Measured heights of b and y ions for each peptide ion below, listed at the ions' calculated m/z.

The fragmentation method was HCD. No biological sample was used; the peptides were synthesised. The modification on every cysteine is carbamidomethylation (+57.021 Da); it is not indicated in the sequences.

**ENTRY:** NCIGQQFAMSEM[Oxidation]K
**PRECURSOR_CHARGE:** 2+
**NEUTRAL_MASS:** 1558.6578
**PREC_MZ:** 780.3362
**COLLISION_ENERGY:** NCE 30
|mz|height|assignment|
|:---|:---|:---|
|275.08|100|b2|
|1172.51|53|y10|
|388.16|36|b3|
|510.22|31|y4|
|859.37|23|y7|
|712.30|22|y6|
|641.26|22|y5|
|294.15|18|y2|
|1285.59|16|y11|
|987.43|12|y8|
|1115.49|8|y9|
|445.19|7|b4|
|423.19|6|y3|
|147.11|6|y1|
|573.24|2|b5|

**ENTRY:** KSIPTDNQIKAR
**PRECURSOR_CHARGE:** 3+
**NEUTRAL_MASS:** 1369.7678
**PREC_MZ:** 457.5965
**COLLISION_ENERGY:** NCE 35
|mz|height|assignment|
|:---|:---|:---|
|521.79|100|y9^2+|
|374.25|19|y3|
|487.34|14|y4|
|473.26|13|y8^2+|
|1042.56|9|y9|
|246.16|9|y2|
|945.51|9|y8|
|329.22|9|b3|
|844.46|8|y7|
|175.12|7|y1|
|365.22|6|y6^2+|
|729.44|5|y6|
|578.33|5|y10^2+|
|422.74|4|y7^2+|
|216.13|4|b2|
|615.39|4|y5|
|642.35|3|b6|
|621.84|1|y11^2+|
|884.45|1|b8|
|244.17|1|y4^2+|
|378.70|1|b7^2+|
|756.39|1|b7|
|527.32|1|b5|
|308.20|1|y5^2+|
|426.27|1|b4|
|442.73|1|b8^2+|
|187.63|1|y3^2+|
|997.53|1|b9|

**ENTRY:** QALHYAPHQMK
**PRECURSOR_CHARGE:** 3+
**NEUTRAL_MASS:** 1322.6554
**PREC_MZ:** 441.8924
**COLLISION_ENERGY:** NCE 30
|mz|height|assignment|
|:---|:---|:---|
|640.32|100|y5|
|136.08|86|immonium Y|
|320.67|63|y5^2+|
|506.25|49|y8^2+|
|147.11|39|y1|
|543.27|38|y4|
|874.42|29|y7|
|406.21|27|y3|
|711.36|25|y6|
|459.73|21|b8^2+|
|437.72|17|y7^2+|
|278.15|13|y2|
|356.18|10|y6^2+|
|450.25|10|b4|
|272.14|9|y4^2+|
|200.10|3|b2|
|598.31|3|y10^2+|
|684.35|3|b6|
|562.79|3|y9^2+|
|313.19|2|b3|

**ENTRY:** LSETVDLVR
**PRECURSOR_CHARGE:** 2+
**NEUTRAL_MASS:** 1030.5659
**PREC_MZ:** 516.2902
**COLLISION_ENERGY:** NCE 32
|mz|height|assignment|
|:---|:---|:---|
|918.49|100|y8|
|702.41|92|y6|
|831.46|84|y7|
|502.30|74|y4|
|601.37|51|y5|
|201.12|48|b2|
|387.27|46|y3|
|175.12|24|y1|
|274.19|14|y2|
|431.21|4|b4|
|301.19|4|y5^2+|
|330.17|4|b3|
|351.71|1|y6^2+|
|645.31|1|b6|
|530.28|1|b5|
|459.75|1|y8^2+|
|416.23|1|y7^2+|

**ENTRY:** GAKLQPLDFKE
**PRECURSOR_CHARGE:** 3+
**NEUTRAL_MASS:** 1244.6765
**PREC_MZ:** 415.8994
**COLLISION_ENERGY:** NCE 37
|mz|height|assignment|
|:---|:---|:---|
|498.30|100|b5|
|276.16|96|y2|
|370.24|91|b4|
|326.17|60|y5^2+|
|423.22|42|y3|
|538.25|41|y4|
|257.16|26|b3|
|129.07|23|b2|
|148.06|14|y1|
|651.33|12|y5|
|249.66|9|b5^2+|
|748.39|9|y6|
|595.36|8|b6|
|374.70|7|y6^2+|
|298.18|2|b6^2+|